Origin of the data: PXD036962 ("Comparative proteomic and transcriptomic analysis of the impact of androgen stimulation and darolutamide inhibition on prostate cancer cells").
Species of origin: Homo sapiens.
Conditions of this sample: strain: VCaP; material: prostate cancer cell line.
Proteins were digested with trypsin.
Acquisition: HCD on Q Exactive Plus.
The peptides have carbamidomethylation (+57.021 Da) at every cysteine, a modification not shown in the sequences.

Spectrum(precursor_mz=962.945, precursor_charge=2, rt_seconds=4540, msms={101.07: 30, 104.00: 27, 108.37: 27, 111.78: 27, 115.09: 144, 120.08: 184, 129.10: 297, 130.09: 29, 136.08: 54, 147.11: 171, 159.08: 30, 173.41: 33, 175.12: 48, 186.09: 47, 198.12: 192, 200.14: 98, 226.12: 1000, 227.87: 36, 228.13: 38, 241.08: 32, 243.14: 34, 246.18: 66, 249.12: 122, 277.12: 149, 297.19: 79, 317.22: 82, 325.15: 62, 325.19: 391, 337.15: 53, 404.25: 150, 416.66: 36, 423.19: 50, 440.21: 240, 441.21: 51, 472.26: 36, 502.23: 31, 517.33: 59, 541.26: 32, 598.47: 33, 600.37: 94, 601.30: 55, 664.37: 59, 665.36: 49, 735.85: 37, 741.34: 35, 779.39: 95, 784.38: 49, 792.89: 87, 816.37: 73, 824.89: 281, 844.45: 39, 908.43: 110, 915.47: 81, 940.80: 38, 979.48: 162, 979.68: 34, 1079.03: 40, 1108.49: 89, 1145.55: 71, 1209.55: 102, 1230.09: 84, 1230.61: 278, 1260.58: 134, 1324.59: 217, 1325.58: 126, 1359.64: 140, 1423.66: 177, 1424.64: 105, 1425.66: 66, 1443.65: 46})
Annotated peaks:
| m/z | ion |
|---|---|
| 147.11 | y1 |
| 246.18 | y2 |
| 317.22 | y3 |
| 404.25 | y4 |
| 517.33 | y5 |
| 664.37 | y6 |
| 779.39 | y7 |
| 908.43 | y8 |
| 979.48 | y9 |
| 1209.55 | y11 |
| 1324.59 | y12 |
| 1423.66 | y13 |
| 824.89 | y15++ |
| 277.12 | b2 |
| 502.23 | b4 |
| 601.30 | b5 |
| 129.10 | y1-H2O |
| 130.09 | y1-NH3 |
| 600.37 | y6-CH4SO |
| 915.47 | y9-CH4SO |
| 792.89 | y15-CH4SO++ |
| 816.37 | y15-NH3++ |
| 249.12 | a2 |
| 325.19 | internal-PQV |
| 440.21 | internal-PQVD |
| 541.26 | internal-PQVDT |
| 101.07 | Imm-Q |
| 120.08 | Imm-F |
Peptide: FEPQVDTEAEDM[Oxidation]ISAVK
Estimated confidence: near certain, 99%
Modified residues: oxidation on M12 | Elemental formula: C82H129N19O32S | Share of listed intensity explained: 49% | Bond coverage: 13 of 16 | Stretches of unproven order: F1-E2, P3-Q4, T7-E8